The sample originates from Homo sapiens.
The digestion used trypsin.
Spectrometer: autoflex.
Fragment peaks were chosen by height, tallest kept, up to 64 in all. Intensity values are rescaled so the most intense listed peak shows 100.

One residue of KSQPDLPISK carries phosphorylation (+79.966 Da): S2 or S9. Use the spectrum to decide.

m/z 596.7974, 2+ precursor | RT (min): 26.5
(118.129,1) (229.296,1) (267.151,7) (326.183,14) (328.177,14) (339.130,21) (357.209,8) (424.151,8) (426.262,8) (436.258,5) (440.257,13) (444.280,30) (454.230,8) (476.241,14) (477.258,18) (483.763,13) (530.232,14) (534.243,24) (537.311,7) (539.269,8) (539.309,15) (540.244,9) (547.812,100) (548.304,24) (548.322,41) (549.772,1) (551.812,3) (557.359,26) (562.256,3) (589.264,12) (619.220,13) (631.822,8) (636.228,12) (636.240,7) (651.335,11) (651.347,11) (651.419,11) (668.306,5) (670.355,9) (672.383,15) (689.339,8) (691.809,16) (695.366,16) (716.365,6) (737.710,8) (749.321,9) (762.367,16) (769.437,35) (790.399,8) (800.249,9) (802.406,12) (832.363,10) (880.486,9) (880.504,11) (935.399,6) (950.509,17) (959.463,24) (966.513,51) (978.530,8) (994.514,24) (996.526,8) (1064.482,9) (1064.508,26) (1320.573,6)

On the basis of y4 at 444.280, y5 at 557.359 and y7 at 769.437, the site that fits is S2, not S9. S2 bears the modification, and the peptide is KS[Phospho]QPDLPISK.

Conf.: 0.99
Peak annotations: 444.280 is y4, 557.359 is y5, 672.383 is y6, 769.437 is y7, 1064.508 is y9, 424.151 is b3, 636.240 is b5, 749.321 is b6, 959.463 is b8, 880.486 is y8-NH3, 440.257 is y8-H2O++, 966.513 is y9-H3PO4, 483.763 is y9-H3PO4++, 326.183 is b3-H3PO4, 619.220 is b5-NH3, 651.347 is b6-H3PO4, 547.812 is precursor-H3PO4++, 454.230 is internal-QPDL